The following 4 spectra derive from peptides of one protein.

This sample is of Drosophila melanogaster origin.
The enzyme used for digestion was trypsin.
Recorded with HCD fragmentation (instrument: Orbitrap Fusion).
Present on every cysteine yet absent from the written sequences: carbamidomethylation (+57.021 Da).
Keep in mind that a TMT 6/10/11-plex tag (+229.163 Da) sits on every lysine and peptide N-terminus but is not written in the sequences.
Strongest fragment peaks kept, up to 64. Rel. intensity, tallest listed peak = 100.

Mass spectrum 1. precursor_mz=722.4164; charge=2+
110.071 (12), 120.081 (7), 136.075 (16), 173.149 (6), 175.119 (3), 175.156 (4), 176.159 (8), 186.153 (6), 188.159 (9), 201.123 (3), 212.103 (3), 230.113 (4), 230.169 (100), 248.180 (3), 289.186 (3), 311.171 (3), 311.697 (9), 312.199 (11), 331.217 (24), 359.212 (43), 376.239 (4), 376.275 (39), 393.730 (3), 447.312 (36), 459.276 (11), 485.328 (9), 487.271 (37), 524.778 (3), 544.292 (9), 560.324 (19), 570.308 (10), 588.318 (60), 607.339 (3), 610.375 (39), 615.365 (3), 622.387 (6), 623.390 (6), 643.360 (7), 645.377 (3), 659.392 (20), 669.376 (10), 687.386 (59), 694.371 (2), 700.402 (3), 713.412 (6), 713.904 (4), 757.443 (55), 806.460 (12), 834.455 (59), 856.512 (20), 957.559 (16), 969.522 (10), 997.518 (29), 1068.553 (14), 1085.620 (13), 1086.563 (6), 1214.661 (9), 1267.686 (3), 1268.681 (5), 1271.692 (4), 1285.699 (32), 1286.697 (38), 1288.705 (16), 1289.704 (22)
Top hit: EQTVFYAK (99%)
Ion assignments: 120.081 imm F, 136.075 imm Y, 201.123 internal TV, 212.103 internal QT-H2O, 230.113 internal QT, 230.169 tag ion, 331.217 a1, 359.212 b1, 376.275 y1, 447.312 y2, 459.276 a2, 487.271 b2, 560.324 a3, 570.308 b3-H2O, 588.318 b3, 610.375 y3, 659.392 a4, 669.376 b4-H2O, 687.386 b4, 713.412 precursor-H2O(2+), 713.904 precursor-NH3(2+), 757.443 y4, 806.460 a5, 834.455 b5, 856.512 y5, 957.559 y6, 969.522 a6, 997.518 b6, 1068.553 b7, 1085.620 y7

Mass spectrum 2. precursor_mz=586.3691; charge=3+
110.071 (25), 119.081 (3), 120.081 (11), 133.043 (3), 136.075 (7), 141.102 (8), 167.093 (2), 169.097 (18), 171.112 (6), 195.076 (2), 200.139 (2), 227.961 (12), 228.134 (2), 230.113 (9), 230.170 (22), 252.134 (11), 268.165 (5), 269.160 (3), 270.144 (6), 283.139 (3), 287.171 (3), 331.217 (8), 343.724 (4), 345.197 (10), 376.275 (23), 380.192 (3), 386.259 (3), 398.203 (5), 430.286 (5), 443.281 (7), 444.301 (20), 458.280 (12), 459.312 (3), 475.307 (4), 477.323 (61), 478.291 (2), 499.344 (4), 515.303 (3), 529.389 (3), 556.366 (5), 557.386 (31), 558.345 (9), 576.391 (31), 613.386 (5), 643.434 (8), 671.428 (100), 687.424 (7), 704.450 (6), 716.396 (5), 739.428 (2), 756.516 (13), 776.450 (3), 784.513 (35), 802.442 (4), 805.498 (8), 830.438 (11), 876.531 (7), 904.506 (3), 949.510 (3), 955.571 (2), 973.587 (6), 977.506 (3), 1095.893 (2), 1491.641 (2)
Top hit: TLLNIPATQVTK (99%)
Ion assignments: 141.102 internal PA-CO, 169.097 internal PA, 200.139 internal LN-CO, 228.134 internal LN, 230.113 internal TQ, 230.170 tag ion, 252.134 internal PAT-H2O, 270.144 internal PAT, 331.217 b1, 343.724 y4-H2O(2+), 376.275 y1, 398.203 internal PATQ, 444.301 b2, 459.312 y2-H2O, 477.323 y2, 478.291 y7-H2O(2+), 529.389 a3, 557.386 b3, 576.391 y3, 643.434 a4, 671.428 b4, 687.424 y4-NH3, 704.450 y4, 756.516 a5, 784.513 b5, 805.498 y5, 876.531 y6, 955.571 y7-H2O, 973.587 y7

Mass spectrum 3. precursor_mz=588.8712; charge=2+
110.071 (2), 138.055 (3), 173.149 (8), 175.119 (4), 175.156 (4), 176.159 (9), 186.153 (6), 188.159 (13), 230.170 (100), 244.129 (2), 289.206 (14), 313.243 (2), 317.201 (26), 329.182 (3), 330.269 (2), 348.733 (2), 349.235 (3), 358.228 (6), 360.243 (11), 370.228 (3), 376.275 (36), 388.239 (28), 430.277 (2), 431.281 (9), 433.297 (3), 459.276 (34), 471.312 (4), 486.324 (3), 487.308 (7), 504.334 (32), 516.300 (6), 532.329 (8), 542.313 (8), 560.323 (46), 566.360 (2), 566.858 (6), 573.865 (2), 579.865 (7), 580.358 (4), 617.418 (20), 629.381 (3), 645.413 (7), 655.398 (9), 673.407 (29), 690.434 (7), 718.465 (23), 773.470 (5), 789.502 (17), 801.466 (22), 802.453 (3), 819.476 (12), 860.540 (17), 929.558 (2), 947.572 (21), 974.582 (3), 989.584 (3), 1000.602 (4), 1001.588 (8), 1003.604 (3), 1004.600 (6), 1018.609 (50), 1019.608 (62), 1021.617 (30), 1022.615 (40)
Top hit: SAATLQK (99%)
Ion assignments: 230.170 tag ion, 244.129 internal AAT, 289.206 a1, 317.201 b1, 360.243 a2, 370.228 b2-H2O, 376.275 y1, 388.239 b2, 431.281 a3, 459.276 b3, 486.324 y2-H2O, 487.308 y2-NH3, 504.334 y2, 532.329 a4, 542.313 b4-H2O, 560.323 b4, 579.865 precursor-H2O(2+), 580.358 precursor-NH3(2+), 617.418 y3, 645.413 a5, 655.398 b5-H2O, 673.407 b5, 718.465 y4, 773.470 a6, 789.502 y5, 801.466 b6, 860.540 y6

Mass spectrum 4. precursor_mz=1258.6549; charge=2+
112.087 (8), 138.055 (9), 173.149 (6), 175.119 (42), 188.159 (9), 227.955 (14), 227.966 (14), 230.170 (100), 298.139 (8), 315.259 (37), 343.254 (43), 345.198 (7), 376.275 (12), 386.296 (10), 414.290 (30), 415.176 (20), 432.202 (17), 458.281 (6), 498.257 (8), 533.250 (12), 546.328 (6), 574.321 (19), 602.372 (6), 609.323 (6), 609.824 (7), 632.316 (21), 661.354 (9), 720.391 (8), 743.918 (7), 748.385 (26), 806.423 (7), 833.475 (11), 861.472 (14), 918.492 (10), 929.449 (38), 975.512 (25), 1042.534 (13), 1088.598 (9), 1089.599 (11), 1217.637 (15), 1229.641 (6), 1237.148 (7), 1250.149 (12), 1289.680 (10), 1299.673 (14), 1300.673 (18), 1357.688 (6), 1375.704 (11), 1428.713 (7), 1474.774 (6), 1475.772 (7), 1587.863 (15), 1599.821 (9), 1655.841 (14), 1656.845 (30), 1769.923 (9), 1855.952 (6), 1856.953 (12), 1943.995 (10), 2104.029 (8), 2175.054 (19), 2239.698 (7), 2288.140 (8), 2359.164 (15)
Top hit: LACSSLGGLEASVLPAEVTPCR (99%)
Ion assignments: 112.087 imm R-NH3, 175.119 y1, 230.170 tag ion, 298.139 internal PAE, 315.259 a1, 343.254 b1, 386.296 a2, 414.290 b2, 415.176 y3-NH3, 432.202 y3, 498.257 internal PAEVT, 533.250 y4, 546.328 a3, 574.321 b3, 632.316 y5, 661.354 b4, 720.391 a5, 748.385 b5, 833.475 a6, 861.472 b6, 918.492 b7, 929.449 y8, 975.512 b8, 1042.534 y9, 1088.598 b9, 1089.599 b9 iso1, 1217.637 b10, 1250.149 precursor-NH3(2+), 1299.673 y12, 1300.673 y12 iso1, 1357.688 b12-H2O, 1375.704 b12, 1428.713 y13, 1474.774 b13, 1475.772 b13 iso1, 1587.863 b14, 1655.841 y16, 1855.952 y18, 1856.953 y18 iso1

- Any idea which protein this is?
  Mitochondrial-processing peptidase subunit beta (UQCR-C1, Q9VFF0).

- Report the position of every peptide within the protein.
  SAATLQK (27-33), TLLNIPATQVTK (34-45), EQTVFYAK (120-127), LACSSLGGLEASVLPAEVTPCR (238-259).

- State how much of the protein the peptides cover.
  Of 470 residues, they cover 49 (10%).